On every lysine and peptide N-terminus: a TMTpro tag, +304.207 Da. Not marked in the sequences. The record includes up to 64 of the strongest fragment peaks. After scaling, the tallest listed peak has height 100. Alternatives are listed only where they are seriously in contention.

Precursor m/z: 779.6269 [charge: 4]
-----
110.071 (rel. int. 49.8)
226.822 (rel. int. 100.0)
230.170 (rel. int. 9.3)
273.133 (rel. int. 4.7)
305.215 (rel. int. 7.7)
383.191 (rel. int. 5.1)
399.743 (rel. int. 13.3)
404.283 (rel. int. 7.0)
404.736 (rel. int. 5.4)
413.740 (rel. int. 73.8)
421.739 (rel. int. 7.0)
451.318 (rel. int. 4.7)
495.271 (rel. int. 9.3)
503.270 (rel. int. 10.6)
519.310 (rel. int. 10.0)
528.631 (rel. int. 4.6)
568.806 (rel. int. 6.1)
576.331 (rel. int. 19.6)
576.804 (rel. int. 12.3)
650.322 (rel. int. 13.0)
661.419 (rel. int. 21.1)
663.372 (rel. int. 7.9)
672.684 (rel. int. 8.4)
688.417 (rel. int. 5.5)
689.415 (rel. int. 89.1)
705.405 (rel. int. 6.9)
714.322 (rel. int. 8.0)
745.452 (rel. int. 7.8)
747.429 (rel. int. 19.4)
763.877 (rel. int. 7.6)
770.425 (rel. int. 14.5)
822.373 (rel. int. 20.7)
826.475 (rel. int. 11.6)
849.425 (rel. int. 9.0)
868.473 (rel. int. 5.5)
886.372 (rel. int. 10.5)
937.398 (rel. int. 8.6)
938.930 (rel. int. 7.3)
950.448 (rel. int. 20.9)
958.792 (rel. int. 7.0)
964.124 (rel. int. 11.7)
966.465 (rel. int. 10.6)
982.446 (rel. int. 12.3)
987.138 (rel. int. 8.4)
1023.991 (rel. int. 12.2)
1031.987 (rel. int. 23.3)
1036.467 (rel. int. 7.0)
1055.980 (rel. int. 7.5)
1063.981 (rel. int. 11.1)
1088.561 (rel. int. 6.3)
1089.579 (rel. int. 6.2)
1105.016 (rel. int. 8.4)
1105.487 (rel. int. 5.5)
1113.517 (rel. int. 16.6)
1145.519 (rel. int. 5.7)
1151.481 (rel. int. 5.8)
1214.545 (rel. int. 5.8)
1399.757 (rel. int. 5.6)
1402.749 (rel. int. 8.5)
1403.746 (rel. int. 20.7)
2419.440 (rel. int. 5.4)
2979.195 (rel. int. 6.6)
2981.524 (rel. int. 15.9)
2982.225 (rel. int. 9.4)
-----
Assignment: not identified
Measured neutral mass: 3114.478 Da

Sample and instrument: Protease used: trypsin. Instrument | Orbitrap Fusion Lumos.